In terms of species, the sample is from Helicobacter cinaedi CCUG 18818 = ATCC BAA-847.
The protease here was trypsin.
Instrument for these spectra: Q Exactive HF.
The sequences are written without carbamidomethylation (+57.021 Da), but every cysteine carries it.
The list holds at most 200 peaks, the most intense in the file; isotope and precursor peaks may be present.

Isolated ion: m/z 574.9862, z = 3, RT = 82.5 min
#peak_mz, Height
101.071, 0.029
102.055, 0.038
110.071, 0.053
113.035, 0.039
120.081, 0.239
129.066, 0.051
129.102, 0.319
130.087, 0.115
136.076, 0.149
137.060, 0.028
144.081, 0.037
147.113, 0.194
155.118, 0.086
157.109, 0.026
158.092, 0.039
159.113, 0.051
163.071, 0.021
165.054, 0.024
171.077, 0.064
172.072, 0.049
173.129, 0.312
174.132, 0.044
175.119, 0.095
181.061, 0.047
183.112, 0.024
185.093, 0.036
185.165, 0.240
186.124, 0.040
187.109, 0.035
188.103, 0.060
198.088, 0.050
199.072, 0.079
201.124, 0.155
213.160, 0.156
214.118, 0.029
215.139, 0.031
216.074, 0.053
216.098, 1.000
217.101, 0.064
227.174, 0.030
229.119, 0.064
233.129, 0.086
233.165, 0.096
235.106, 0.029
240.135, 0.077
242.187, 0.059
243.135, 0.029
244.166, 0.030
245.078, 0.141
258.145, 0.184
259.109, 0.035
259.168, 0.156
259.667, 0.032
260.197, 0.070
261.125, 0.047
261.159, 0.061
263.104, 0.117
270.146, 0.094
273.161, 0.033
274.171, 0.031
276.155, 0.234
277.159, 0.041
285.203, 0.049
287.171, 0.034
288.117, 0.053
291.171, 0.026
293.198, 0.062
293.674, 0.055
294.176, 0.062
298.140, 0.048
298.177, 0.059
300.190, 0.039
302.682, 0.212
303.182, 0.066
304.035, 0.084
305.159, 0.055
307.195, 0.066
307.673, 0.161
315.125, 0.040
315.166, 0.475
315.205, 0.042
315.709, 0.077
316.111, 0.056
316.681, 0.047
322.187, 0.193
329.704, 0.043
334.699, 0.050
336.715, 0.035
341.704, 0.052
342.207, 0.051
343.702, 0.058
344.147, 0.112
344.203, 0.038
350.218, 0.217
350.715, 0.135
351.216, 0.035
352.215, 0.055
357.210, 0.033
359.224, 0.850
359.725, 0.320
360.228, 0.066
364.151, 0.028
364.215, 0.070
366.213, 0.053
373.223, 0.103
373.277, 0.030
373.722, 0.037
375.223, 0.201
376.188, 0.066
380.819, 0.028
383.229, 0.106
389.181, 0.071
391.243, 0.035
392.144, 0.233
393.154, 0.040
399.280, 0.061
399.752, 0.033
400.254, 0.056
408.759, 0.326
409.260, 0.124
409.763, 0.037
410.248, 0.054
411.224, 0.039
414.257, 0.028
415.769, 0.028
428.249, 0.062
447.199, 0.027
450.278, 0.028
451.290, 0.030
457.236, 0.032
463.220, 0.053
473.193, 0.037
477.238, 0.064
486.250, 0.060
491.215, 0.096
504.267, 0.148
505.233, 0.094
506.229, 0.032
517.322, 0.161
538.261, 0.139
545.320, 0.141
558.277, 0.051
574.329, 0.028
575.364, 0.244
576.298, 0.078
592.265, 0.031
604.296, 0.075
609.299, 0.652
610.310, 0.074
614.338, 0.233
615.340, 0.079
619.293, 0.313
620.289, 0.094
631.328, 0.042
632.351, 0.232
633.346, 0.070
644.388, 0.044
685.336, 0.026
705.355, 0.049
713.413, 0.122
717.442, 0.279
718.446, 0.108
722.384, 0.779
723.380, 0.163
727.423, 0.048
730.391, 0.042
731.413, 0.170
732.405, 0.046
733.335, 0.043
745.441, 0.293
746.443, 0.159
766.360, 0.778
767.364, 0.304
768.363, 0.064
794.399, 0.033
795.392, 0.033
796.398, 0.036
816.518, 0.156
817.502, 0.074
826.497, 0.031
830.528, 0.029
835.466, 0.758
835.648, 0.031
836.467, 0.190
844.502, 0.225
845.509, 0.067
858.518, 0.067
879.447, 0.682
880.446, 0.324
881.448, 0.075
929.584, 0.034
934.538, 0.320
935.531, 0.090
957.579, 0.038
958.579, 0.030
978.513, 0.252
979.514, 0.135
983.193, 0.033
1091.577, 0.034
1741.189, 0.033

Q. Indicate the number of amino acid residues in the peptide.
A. A total of 14 residues.

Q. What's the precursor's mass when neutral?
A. 1721.937 Da, calculated as (m/z − 1.00728) × 3.

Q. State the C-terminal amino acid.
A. K, that is, lysine.

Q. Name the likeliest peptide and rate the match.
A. RKPYSIVLFDEVEK
Probability: 99%

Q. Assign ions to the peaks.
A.
mz,ion
766.360,y6
879.447,y7
880.446,y7 13C
129.102,y1-H2O
619.293,y5
767.364,y6 13C
745.441,b6
717.442,a6
978.513,y8
120.081,immonium F
276.155,y2
614.338,b5-H2O
392.144,int FDE
632.351,b5
844.502,b7
375.223,y3
147.113,y1
258.145,y2-H2O
307.673,b5-H2O++
517.322,a4
746.443,b6 13C
136.076,immonium Y
504.267,y4
545.320,b4
979.514,y8 13C
130.087,y1-NH3
344.147,int DEV
718.446,a6 13C
373.223,b6++
491.215,int FDEV
615.340,b5-H2O 13C
881.448,y7 13C2
364.215,b6-H2O++
845.509,b7 13C
360.228,int VLF
376.188,int LFD
768.363,y6 13C2
285.203,b2
727.423,b6-H2O
316.681,b5++
277.159,y2 13C
300.190,int SIV
957.579,b8
102.055,immonium E
373.722,b6++ 13C
357.210,y3-H2O
273.161,b4++
826.497,b7-H2O
958.579,b8 13C

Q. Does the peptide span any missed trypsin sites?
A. Yes: after R1 (1 in all).

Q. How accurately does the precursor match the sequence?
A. By calculation the m/z is 574.9857, which means an error of +0.9 ppm.

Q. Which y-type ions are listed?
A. y1, y2, y3, y4, y5, y6, y7 and y8.